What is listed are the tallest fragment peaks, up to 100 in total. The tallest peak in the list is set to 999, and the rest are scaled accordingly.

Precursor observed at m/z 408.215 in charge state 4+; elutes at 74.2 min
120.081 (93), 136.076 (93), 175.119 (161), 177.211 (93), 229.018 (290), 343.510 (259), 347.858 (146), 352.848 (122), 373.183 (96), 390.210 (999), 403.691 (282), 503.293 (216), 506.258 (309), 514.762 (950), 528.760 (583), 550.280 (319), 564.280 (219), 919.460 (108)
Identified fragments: 175.12 [y1]; 373.18 [y4-NH3]; 390.21 [y4]; 503.29 [y5]; 506.26 [y14^3+]; 528.76 [b9^2+]; 564.28 [b10^2+]; 919.46 [b8]
Best match: LNQALLDLHALGSAR + a calcium ion in place of two protons (+37.947 Da) (site open), about even, 40%; else other, about even, 60%
Measured neutral mass: 1628.831 Da

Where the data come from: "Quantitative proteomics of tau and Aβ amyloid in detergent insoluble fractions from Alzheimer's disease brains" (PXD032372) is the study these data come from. Sampled organism(s): Homo sapiens. Recorded for this sample: material: frontal cortex; clinical group: Alzheimer's disease. Digestion of the proteins employed trypsin. Acquired on Orbitrap Eclipse with HCD.